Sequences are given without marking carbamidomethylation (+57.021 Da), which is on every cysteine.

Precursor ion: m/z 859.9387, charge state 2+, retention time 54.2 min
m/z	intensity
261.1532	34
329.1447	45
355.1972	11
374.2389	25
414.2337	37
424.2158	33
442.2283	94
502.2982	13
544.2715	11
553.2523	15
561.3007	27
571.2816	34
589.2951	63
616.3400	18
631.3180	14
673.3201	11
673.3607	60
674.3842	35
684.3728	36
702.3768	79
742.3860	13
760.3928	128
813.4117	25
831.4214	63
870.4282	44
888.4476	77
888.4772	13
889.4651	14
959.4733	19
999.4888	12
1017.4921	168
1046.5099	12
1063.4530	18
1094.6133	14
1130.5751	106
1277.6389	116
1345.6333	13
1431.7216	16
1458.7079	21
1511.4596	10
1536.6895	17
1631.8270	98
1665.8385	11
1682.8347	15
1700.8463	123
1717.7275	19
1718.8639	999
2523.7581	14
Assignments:
261.1532 y3
329.1447 b4
355.1972 int(PGSI)
374.2389 y4
414.2337 a5
424.2158 b5-H2O
442.2283 b5
502.2982 y5
561.3007 a6
571.2816 b6-H2O
589.2951 b6
616.3400 y6
673.3607 y7
674.3842 a7
684.3728 b7-H2O
702.3768 b7
742.3860 y8-H2O
760.3928 y8
813.4117 b8-H2O
831.4214 b8
888.4476 y9
959.4733 b9
999.4888 y10-H2O
1017.4921 y10
1046.5099 b10
1130.5751 y11
1277.6389 y12
1345.6333 b13
1458.7079 b14
1631.8270 y16
1718.8639 precursor
Leading candidate: SPGSIFLEQSGNQIGGK, very strong
Modified residues: none
Theoretical neutral mass: 1717.8635 Da
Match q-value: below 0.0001

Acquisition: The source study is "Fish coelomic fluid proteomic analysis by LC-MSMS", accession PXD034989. Protease used: trypsin. MS instrument: timsTOF Pro.